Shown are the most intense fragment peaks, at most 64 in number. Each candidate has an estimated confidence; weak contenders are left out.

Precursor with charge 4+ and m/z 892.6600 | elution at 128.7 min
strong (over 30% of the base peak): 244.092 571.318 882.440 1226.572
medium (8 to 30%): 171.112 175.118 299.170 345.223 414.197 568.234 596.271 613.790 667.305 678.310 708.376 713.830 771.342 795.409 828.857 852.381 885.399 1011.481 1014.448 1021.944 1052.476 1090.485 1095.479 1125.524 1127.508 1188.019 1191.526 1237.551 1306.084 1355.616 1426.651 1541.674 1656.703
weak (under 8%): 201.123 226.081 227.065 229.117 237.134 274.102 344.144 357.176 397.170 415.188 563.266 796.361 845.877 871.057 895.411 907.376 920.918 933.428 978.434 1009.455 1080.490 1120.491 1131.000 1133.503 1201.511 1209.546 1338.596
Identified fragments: y1 = 175.118; y3 = 345.223; y5 = 571.318; y6 = 708.376; y7 = 795.409; y8 = 882.440; y9 = 1011.481; y10 = 1125.524; y10(2+) = 563.266; y11 = 1226.572; y11(2+) = 613.790; y12 = 1355.616; y12(2+) = 678.310; y13 = 1426.651; y13(2+) = 713.830; y14 = 1541.674; y15 = 1656.703; y15(2+) = 828.857; y16(2+) = 885.399; y17(2+) = 920.918; y18(2+) = 978.434; y19(2+) = 1021.944; y20(2+) = 1095.479; y21(2+) = 1131.000; y22(2+) = 1188.019; y23(2+) = 1237.551; y24(2+) = 1306.084; y24(3+) = 871.057; y28(3+) = 1014.448; y30(3+) = 1090.485; b2 = 171.112; b3 = 299.170; b4 = 414.197; y11-NH3 = 1209.546; y12-NH3 = 1338.596; b4-NH3 = 397.170; int(DI-CO) = 201.123; int(DI) = 229.117; int(VH) = 237.134; int(QD) = 244.092; int(SDA) = 274.102; int(DID) = 344.144; int(LQD) = 357.176
Match: GLQDIDESVHVNAFSDALDDAETNESSHPEGIR [almost certain]
Modified residues: none | Molecular formula: C148H227N43O60 | Precursor error: +2.1 ppm | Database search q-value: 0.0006 | Measured neutral mass: 3566.611 Da | Order taken from the database: G1-L2, D6-V9, P29-E30, G31-I32

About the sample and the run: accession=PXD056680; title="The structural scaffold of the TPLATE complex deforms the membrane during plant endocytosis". Sample origin: Arabidopsis thaliana. Proteins were cut into peptides with trypsin.